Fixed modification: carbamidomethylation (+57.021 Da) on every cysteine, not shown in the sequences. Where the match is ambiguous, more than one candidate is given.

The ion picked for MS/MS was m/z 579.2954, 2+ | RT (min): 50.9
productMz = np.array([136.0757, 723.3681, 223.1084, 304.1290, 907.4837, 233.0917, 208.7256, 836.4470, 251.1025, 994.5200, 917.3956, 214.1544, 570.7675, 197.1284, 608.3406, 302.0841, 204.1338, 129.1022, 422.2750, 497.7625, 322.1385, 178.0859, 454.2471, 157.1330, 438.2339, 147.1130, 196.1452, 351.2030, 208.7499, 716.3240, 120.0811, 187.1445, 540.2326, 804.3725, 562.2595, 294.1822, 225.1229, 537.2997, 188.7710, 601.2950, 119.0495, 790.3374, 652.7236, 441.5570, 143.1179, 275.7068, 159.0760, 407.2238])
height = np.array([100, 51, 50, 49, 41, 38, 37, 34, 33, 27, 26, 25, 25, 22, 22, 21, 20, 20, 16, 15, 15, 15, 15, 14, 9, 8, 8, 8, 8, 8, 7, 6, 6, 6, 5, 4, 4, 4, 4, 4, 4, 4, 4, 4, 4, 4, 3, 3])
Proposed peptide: YSALDADKFK [high]
Modified residues: none
Elemental formula: C53H80N12O17
Error: -0.2 ppm
Bond coverage: 9 of 9
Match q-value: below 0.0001
Protein: Oxidoreductase (BSQ49_00865, A0A3Q8CJH6)
Position in protein: 215-224
Taxon: Liquorilactobacillus hordei
Order not shown by the fragments: none
Interpreted peaks: 120.0811 -> imm F, 129.1022 -> y1-H2O, 136.0757 -> imm Y, 147.1130 -> y1, 159.0760 -> int SA, 223.1084 -> a2, 233.0917 -> b2-H2O, 251.1025 -> b2, 294.1822 -> y2, 304.1290 -> b3-H2O, 322.1385 -> b3, 422.2750 -> y3, 454.2471 -> y8^2+, 497.7625 -> y9^2+, 537.2997 -> y4, 608.3406 -> y5, 723.3681 -> y6, 836.4470 -> y7, 907.4837 -> y8, 994.5200 -> y9

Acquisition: Recorded for this sample: organism: Liquorilactobacillus hordei; strain: TMW 1.1822; material: whole culture cells; treatment: none (single culture); time: 10 hour; medium: water kefir medium. The protein sample was treated with trypsin for digestion. Spectra from Q Exactive HF, fragmentation method HCD.